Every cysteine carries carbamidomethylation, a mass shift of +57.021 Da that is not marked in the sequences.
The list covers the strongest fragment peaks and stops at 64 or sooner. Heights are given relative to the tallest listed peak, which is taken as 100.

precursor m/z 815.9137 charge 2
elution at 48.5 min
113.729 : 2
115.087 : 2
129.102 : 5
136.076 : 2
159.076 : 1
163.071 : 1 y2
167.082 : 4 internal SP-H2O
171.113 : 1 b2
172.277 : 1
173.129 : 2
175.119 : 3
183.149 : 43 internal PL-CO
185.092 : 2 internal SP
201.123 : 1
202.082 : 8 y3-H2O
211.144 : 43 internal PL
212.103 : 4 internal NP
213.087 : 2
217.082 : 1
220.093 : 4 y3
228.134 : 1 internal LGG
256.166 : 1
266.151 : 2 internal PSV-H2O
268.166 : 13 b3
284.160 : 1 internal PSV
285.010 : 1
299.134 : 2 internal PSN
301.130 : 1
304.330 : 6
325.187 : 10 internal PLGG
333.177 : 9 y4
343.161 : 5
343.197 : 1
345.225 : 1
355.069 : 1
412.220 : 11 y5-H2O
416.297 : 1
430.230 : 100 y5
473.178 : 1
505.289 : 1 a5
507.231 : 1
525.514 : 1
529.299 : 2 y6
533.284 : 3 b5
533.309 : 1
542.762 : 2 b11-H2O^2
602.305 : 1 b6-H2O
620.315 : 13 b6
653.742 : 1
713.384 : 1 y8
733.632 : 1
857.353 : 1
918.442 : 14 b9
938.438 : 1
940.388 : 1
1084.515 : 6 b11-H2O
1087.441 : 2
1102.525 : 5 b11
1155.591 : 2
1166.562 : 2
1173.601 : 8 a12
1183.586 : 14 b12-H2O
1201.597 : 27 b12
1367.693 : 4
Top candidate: IGPQHSPSNPSVPLGGS
P(correct): 99%
Elemental formula: C70H111N21O24
Calculated monoisotopic mass: 1629.8111 Da
Precursor error: +1.1 ppm
Matched intensity: 85%
Cleavages seen: 10 of 16
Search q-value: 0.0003
Precursor neutral mass: 1629.813 Da
Specificity: one end was not made by the enzyme

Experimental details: Peptides were produced with trypsin as the protease. These spectra were measured on Q Exactive.